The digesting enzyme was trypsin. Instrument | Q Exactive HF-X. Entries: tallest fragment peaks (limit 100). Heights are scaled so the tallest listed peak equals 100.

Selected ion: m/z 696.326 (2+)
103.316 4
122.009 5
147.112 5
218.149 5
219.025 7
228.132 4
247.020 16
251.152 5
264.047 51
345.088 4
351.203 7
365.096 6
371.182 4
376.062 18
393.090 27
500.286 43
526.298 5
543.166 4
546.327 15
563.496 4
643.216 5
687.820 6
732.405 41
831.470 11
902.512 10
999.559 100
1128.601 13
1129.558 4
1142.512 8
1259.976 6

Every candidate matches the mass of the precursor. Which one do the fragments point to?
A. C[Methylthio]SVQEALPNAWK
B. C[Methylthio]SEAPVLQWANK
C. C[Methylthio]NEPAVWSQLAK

Selected: C, C[Methylthio]NEPAVWSQLAK.

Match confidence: 99%
What each peak is:
* 122.009 = a1
* 147.112 = y1
* 218.149 = y2
* 247.020 = b2-NH3
* 264.047 = b2
* 365.096 = a3
* 376.062 = b3-NH3
* 393.090 = b3
* 500.286 = y9^2
* 543.166 = b5-H2O
* 546.327 = y5
* 643.216 = b6-NH3
* 687.820 = precursor-NH3^2
* 732.405 = y6
* 831.470 = y7
* 902.512 = y8
* 999.559 = y9
* 1128.601 = y10